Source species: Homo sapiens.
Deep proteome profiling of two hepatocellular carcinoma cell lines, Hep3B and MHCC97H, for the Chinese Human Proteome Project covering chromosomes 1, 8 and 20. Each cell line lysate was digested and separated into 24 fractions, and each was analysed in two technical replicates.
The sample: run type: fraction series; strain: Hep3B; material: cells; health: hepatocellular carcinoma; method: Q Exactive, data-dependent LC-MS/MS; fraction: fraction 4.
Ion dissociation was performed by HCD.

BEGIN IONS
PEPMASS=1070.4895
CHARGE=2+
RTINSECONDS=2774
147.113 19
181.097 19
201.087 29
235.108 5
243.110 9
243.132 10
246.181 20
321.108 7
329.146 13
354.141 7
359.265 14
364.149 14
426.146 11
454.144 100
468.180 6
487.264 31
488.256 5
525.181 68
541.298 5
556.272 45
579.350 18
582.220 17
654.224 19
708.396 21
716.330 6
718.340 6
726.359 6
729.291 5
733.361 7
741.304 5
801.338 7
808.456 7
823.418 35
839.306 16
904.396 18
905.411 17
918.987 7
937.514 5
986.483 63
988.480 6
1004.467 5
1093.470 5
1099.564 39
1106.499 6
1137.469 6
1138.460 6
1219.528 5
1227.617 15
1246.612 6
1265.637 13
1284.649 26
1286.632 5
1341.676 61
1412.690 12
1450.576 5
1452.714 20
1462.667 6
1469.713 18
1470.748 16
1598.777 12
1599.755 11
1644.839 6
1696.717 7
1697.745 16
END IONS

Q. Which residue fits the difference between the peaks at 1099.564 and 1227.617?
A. A residue mass of 128.059, that of glutamine (Q), matches the observed gap of 128.053.

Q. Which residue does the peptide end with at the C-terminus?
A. K (lysine).

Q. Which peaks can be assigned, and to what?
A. 147.113 y1 | 243.110 int QGG | 246.181 y2 | 329.146 int AEQ | 359.265 y3 | 364.149 int YAE | 579.350 y5 | 708.396 y6 | 726.359 y13-H2O++ | 823.418 y7 | 839.306 b7-NH3 | 986.483 y8 | 1099.564 y9 | 1137.469 b10-NH3 | 1227.617 y10 | 1284.649 y11 | 1341.676 y12 | 1452.714 y13-NH3 | 1469.713 y13 | 1598.777 y14

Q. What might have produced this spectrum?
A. C[+57.0215]FYAEQGGQIYDEGYLVK - high, 99%

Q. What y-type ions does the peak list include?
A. y1, y2, y3, y5, y6, y7, y8, y9, y10, y11, y12, y13 and y14.

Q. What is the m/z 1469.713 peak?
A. m/z: 1469.713 | Ion: y13 | Description: the last 13 residues (QGGQIYDEGYLVK), charge 1+

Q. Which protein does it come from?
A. Alanine--tRNA ligase, cytoplasmic (AARS1, P49588), residues 533 to 550.

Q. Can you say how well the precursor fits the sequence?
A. From the calculated m/z, 1070.4882, an error of +1.2 ppm follows.